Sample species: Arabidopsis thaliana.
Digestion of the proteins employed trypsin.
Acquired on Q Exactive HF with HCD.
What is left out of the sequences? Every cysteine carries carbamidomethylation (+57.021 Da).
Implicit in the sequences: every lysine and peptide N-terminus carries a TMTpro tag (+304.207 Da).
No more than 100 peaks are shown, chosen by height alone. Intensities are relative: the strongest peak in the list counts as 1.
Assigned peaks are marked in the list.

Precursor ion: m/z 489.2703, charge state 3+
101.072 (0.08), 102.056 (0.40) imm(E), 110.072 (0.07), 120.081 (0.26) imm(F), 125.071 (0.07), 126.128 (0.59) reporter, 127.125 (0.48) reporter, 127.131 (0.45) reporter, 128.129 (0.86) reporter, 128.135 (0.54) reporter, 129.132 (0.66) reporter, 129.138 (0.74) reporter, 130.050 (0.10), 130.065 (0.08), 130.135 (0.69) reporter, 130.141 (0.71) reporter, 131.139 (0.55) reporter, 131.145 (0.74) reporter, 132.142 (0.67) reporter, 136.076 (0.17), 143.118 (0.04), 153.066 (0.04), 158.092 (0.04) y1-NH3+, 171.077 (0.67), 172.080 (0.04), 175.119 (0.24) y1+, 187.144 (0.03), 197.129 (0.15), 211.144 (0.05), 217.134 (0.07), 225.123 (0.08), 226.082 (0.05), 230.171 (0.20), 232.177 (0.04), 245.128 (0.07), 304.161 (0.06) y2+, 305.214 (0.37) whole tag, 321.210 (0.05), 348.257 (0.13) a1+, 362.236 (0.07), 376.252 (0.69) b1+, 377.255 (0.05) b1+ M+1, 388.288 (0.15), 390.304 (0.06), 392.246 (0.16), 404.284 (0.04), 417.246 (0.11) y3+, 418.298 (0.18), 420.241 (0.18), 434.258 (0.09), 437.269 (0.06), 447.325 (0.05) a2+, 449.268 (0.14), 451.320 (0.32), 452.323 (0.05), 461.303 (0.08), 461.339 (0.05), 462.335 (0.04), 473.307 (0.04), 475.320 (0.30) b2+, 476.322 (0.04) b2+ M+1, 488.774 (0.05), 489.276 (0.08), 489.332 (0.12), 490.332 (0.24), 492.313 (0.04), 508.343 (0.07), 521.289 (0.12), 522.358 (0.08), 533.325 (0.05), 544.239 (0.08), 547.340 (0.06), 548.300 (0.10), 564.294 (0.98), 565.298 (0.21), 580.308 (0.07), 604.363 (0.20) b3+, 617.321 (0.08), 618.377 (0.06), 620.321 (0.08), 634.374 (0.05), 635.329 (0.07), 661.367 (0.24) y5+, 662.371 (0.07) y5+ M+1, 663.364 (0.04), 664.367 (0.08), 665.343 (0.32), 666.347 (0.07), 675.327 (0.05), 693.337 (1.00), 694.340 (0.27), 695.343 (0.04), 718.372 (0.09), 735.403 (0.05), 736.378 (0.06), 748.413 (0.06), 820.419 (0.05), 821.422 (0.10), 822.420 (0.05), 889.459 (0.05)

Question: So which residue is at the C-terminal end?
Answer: Arginine (R).

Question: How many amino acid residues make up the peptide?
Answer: It has 10 residues.

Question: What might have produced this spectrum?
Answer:
1. AVENSPFLER (secure)

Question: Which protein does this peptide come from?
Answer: Heat shock protein 90-1 (HSP90-1, P27323), residues 473 to 482 (shared; other genes: 3).

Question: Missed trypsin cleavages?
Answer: There are none.